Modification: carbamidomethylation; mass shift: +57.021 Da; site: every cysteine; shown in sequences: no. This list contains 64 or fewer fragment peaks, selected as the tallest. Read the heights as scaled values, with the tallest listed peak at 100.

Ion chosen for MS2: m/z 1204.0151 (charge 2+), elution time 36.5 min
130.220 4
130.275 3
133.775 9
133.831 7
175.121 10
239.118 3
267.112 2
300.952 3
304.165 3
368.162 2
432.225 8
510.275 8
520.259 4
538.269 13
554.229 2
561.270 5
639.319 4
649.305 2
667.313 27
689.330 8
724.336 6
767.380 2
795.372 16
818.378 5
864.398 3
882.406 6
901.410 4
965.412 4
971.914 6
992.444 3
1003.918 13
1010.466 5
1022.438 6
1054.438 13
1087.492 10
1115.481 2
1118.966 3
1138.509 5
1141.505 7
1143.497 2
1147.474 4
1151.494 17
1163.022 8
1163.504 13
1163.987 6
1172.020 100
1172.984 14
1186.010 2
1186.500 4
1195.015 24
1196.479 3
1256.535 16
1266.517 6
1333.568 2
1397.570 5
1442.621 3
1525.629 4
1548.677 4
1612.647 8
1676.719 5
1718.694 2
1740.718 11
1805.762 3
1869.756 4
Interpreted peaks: 175.121 y1 +R; 304.165 y2 +E; 432.225 y3 +Q; 561.270 y4 +E; 689.330 y5 +Q; 818.378 y6 +E; 965.412 y7 +M[Oxidation]; 1151.494 y8 +W; 1266.517 y9 +D; 1397.570 y10 +M; 1525.629 y11 +Q; 1612.647 y12 +S; 1740.718 y14 +GA; 1869.756 y15 +E; 1003.918 y16 2+ +H; 1054.438 y17 2+ +T; 1118.966 y18 2+ +E; 1147.474 y19 2+ +G; 538.269 b5; 667.313 b6 +E; 724.336 b7 +G; 795.372 b8 +A; 882.406 b9 +S; 1010.466 b10 +Q; 1141.505 b11 +M; 1256.535 b12 +D; 1442.621 b13 +W; 1718.694 b15 +M[Oxidation]E; 901.410 y7-CH4SO; 1087.492 y8-CH4SO; 1333.568 y10-CH4SO; 1676.719 y14-CH4SO; 1805.762 y15-CH4SO; 971.914 y16-CH4SO 2+; 1022.438 y17-CH4SO 2+; 520.259 b5-H2O; 649.305 b6-H2O; 864.398 b9-H2O; 510.275 a5; 639.319 a6; 767.380 a8; 1172.020 precursor-CH4SO 2+; 1195.015 precursor-H2O 2+; 239.118 internal TH; 267.112 internal HE; 368.162 internal ETH
Candidate: IGETHEGASQMDWM[Oxidation]EQEQER, high, 99%
Mods: oxidation on M14
Theoretical neutral mass: 2405.9852 Da
Precursor neutral mass: 2406.016 Da
Order not shown by the fragments: none

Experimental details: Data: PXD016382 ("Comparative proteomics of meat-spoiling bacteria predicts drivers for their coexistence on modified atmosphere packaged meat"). Sample details: material: bacterial cells; medium: meat simulation medium; time: exponential growth phase. The proteins had been digested by trypsin. Fragmentation was carried out by HCD, with Q Exactive HF-X as the instrument.